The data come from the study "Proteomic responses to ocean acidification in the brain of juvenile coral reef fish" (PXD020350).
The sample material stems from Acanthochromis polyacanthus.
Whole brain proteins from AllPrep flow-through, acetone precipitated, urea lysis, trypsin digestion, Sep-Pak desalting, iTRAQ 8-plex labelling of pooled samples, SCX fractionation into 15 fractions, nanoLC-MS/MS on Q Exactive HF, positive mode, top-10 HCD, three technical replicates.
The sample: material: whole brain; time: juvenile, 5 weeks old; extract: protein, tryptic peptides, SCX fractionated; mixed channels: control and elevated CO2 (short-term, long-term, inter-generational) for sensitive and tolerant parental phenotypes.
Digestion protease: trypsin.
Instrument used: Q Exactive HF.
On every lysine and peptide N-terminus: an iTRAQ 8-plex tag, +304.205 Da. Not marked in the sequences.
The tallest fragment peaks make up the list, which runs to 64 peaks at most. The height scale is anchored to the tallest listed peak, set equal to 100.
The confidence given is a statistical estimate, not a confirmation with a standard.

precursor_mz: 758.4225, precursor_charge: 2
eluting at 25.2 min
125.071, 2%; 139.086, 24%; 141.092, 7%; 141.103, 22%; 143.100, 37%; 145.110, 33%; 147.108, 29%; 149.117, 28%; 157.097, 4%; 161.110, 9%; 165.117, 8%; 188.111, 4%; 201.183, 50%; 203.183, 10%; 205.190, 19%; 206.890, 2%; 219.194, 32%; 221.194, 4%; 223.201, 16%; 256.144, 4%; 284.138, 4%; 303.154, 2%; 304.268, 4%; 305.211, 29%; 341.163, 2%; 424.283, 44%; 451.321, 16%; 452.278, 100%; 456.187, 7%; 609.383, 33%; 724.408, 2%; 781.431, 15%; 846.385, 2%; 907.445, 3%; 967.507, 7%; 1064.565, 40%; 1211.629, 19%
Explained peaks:
| m/z | ion |
|---|---|
| 609.38 | y3 |
| 724.41 | y4 |
| 781.43 | y5 |
| 967.51 | y6 |
| 1064.57 | y7 |
| 452.28 | b1 |
| 424.28 | a1 |
| 456.19 | int PWGD |
| 305.21 | intact tag |
Peptide candidates:
1) FPWGDGTK (very strong, 99%)
Elemental formula: C57[13C]14H106N16[15N]2O18
Intensity explained: 41%
Backbone bonds with an ion: 5 of 7
Observed mass: 1514.830 Da
Order not fixed by the main ion series: G6-K8